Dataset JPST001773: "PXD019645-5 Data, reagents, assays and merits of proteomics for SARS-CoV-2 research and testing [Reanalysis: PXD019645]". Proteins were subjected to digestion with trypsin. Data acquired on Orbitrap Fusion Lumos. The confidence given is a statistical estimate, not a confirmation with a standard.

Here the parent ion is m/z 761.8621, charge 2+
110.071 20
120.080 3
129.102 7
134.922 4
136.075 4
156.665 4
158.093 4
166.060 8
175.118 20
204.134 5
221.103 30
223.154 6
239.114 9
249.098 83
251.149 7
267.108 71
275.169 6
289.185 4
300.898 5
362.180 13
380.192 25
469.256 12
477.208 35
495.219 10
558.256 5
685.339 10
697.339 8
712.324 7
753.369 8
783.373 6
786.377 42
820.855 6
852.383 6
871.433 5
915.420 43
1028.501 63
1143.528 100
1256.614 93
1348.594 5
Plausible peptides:
1. EHLDLETSEFFR: high
Modifications: none
Molecular formula: C68H99N17O23
Mass error: -0.2 ppm
Explained intensity: 84%
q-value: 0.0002
Neutral mass: 1521.710 Da
Assignments: H immonium (110.071), F immonium (120.080), y1-NH3 (158.093), y1 (175.118), HL-CO internal (223.154), a2 (239.114), b2-H2O (249.098), HL internal (251.149), b2 (267.108), b3-H2O (362.180), b3 (380.192), y3 (469.256), b4-H2O (477.208), b4 (495.219), y11++ (697.339), y6 (786.377), y7 (915.420), y8 (1028.501), y9 (1143.528), y10 (1256.614), b11 (1348.594)